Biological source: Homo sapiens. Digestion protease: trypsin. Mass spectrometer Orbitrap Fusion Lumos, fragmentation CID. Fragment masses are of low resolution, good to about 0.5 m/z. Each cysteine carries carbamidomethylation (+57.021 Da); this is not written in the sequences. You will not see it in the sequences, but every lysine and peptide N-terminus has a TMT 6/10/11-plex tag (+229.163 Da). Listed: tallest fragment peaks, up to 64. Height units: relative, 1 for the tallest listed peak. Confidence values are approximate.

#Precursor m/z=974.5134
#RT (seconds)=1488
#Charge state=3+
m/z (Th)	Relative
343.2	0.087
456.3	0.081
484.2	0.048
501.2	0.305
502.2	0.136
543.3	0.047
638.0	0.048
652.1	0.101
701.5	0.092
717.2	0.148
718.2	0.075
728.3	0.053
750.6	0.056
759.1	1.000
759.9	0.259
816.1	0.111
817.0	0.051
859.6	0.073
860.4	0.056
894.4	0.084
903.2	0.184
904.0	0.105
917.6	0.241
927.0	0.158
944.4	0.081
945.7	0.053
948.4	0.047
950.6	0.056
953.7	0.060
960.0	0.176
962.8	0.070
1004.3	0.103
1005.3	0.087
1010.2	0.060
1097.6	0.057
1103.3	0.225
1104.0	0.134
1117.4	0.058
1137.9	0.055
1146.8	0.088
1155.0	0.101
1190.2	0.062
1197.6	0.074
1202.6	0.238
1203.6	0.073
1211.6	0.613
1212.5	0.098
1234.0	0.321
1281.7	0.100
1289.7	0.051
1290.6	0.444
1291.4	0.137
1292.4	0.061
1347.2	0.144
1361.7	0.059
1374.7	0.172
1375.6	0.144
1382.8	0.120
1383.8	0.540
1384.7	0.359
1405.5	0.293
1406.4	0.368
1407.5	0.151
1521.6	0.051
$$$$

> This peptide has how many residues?
23 residues long.

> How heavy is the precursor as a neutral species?
It is 2920.518 Da, since (m/z − 1.00728) × 3 gives that value.

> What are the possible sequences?
- IISANGCKVDNSSLTGESEPQTR [high, 99%]

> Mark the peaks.
759.1 (b10^2), 1211.6 (b19^2), 1290.6 (y22^2), 1234.0 (y21^2), 501.2 (y4), 1405.5 (y13), 1202.6 (b19-NH3^2 or b19-H2O^2), 1103.3 (b17^2), 903.2 (y8 or b13^2), 960.0 (b14^2), 717.2 (y6), 502.2 (y4+i), 816.1 (b11^2), 1004.3 (y9), 652.1 (b8^2), 1155.0 (y19^2), 701.5 (b9^2), 1146.8 (b18^2), 343.2 (b1), 894.4 (b13-NH3^2 or b13-H2O^2), 456.3 (b2), 718.2 (y6+i), 859.6 (b12^2), 1190.2 (y20^2), 1010.2 (b15^2), 1117.4 (y10), 1097.6 (y18^2), 950.6 (b14-H2O^2), 728.3 (b5), 484.2 (y4-NH3), 543.3 (b3)

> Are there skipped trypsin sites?
1, on the C-terminal side of K8.